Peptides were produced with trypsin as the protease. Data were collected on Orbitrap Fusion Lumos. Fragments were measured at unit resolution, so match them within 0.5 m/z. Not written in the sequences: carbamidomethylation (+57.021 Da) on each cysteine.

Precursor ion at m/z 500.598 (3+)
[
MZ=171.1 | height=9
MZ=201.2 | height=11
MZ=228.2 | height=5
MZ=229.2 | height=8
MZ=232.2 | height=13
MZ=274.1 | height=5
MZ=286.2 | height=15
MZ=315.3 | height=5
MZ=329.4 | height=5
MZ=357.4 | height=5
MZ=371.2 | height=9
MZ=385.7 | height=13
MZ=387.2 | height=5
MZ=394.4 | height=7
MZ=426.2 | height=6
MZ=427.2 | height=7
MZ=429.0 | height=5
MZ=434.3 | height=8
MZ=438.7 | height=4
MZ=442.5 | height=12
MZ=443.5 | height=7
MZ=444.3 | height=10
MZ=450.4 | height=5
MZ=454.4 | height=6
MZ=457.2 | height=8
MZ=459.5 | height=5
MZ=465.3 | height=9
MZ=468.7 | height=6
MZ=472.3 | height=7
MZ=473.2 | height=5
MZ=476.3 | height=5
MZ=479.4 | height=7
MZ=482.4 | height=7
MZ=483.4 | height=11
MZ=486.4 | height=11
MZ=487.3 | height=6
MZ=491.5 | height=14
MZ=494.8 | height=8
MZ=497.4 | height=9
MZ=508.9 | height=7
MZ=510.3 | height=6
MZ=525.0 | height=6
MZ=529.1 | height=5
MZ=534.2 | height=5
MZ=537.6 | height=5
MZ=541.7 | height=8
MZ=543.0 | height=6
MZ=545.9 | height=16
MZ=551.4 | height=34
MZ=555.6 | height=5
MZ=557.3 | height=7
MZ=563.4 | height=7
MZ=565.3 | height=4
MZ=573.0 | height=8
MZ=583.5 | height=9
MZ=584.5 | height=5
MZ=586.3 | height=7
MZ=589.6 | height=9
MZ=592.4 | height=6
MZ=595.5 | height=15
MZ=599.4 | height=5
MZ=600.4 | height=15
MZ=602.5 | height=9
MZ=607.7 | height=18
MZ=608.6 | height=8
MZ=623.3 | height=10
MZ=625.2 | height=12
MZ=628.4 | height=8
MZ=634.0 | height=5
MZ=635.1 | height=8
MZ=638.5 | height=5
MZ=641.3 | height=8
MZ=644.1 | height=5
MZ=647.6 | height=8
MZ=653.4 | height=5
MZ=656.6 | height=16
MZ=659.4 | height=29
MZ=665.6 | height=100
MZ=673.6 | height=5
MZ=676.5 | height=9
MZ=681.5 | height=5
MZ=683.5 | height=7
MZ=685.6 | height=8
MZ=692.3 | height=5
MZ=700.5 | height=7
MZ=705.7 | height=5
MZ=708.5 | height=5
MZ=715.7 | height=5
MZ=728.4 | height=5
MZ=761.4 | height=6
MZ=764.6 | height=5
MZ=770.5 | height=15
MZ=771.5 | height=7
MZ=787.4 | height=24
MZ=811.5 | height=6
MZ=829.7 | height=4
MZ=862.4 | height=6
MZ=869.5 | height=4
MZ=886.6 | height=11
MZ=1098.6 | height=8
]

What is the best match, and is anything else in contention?
GIDLSQVKGTGPDGR
Certainty: confident, 99%

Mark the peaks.
171.1,b2
232.2,y2
286.2,b3
394.4,y8^2
426.2,y4-H2O
444.3,y4
486.4,b5
491.5,b10-H2O^2
551.4,y11^2
602.5,y6
607.7,y12^2
656.6,y13-H2O^2
659.4,y7
665.6,y13^2
787.4,y8
886.6,y9